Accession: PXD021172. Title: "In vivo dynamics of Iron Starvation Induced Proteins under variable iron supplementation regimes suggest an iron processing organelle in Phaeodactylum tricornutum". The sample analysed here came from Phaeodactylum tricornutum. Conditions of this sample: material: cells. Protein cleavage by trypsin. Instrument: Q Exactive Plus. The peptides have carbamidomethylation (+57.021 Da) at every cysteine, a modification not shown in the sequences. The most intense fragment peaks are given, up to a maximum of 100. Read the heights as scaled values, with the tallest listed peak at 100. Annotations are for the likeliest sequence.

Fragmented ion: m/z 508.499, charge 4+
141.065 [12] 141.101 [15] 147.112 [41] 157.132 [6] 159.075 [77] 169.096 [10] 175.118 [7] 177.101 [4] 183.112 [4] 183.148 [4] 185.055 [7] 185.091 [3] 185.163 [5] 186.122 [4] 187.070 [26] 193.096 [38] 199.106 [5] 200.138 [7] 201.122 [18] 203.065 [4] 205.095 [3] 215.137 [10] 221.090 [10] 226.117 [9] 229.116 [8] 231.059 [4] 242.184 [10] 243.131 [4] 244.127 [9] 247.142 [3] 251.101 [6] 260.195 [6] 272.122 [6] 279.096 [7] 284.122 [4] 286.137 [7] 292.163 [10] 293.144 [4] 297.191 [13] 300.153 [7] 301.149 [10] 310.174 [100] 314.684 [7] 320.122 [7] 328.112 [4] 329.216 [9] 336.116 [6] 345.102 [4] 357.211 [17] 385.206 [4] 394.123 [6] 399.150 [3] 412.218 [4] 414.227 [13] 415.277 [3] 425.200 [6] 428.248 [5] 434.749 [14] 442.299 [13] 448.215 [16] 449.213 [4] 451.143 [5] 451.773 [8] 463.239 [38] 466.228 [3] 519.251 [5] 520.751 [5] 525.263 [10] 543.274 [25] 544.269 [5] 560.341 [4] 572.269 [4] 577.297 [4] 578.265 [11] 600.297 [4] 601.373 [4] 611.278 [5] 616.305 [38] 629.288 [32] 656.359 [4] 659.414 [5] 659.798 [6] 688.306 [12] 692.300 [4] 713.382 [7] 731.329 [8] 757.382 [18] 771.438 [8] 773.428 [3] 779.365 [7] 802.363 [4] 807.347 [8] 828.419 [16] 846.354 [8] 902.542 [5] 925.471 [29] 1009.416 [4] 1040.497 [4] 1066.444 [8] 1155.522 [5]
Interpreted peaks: 147.11 -> y(1) +K, 310.17 -> y(2) +Y, 425.20 -> y(3) +D, 572.27 -> y(4) +F, 629.29 -> y(5) +G, 757.38 -> y(6) +K, 828.42 -> y(7) +A, 925.47 -> y(8) +P, 463.24 -> y(8)++, 1040.50 -> y(9) +D, 520.75 -> y(9)++, 1155.52 -> y(10) +D, 578.27 -> y(10)++, 659.80 -> y(11)++ +Y, 688.31 -> y(12)++ +G, 802.36 -> y(14)++ +DI, 187.07 -> b(2) +DA, 300.15 -> b(3) +I, 428.25 -> b(4) +K, 543.27 -> b(5) +D, 656.36 -> b(6) +I, 713.38 -> b(7) +G, 292.16 -> y(2)-H2O, 293.14 -> y(2)-NH3, 611.28 -> y(5)-H2O, 525.26 -> b(5)-H2O, 159.08 -> a(2), 141.10 -> int PA-CO, 169.10 -> int PA, 177.10 -> int GF-CO, 186.12 -> int KG, 193.10 -> int GY-CO, 200.14 -> int AK, 201.12 -> int DI-CO, 203.07 -> int DD-CO, 205.10 -> int GF, 221.09 -> int GY, 229.12 -> int DI, 231.06 -> int DD, 242.18 -> int IK, 244.13 -> int KD, 251.10 -> int YD-CO, 279.10 -> int YD, 284.12 -> int DPA, 286.14 -> int DIG, 297.19 -> int PAK, 320.12 -> int GFD, 328.11 -> int DDP, 336.12 -> int GYD, 357.21 -> int IKD, 394.12 -> int YDD, 399.15 -> int DDPA, 412.22 -> int DPAK, 448.22 -> int KGFD, 451.14 -> int GYDD, 616.31 -> int PAKGFD
Putative peptide: DAIKDIGYDDPAKGFDYK (99%)
Modifications: none; Chemical formula: C92H135N21O31; Cleavages seen: 16 of 17; Organism: Phaeodactylum tricornutum; Neutral mass: 2029.967 Da; Order not fixed by the main ion series: D1-A2